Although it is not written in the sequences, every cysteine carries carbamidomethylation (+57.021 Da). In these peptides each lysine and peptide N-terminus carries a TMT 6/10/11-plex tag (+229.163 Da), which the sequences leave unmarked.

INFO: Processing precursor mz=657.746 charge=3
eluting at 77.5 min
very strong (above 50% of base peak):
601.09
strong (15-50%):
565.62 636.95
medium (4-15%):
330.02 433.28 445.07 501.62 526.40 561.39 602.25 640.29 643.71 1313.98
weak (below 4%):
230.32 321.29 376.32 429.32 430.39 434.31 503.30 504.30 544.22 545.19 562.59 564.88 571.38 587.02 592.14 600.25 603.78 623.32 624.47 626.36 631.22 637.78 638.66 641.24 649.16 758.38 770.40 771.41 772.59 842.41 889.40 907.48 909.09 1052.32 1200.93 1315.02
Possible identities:
#1 TKAELQAIPQGK (prob. 0.99)
Modifications: only the fixed ones
Elemental formula: C80[13C]12H158N19[15N]3O24
Calculated mass: 1970.2133 Da
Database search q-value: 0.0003
From protein: Dynein heavy chain 5 (PAPYR_5946, A0ABQ8UM14)
Location: 428-439
Protein's organism: Paratrimastix pyriformis
Order not shown by the fragments: T1-E4
Marked peaks: 330.02 [y4(2+)]; 376.32 [y1]; 433.28 [y2]; 434.31 [y2+i]; 445.07 [b4(2+)]; 501.62 [b5(2+)]; 561.39 [y3]; 565.62 [b6(2+)]; 601.09 [b7(2+)]; 771.41 [y5]; 772.59 [y5+i]; 1313.98 [b8]; 1315.02 [b8+i]

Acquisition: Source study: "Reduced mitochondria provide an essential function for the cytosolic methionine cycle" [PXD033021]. Sample: Paratrimastix pyriformis. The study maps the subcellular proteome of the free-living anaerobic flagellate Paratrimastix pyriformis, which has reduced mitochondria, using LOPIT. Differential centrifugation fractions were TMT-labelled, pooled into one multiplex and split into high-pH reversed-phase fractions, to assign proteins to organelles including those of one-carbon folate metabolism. Conditions of this sample: material: cells; tmt channels: differential centrifugation subcellular fractions (LOPIT). The peptides result from digestion with trypsin. Instrument and fragmentation method: Orbitrap Fusion, CID. Expect fragment mass errors of up to 0.5 m/z.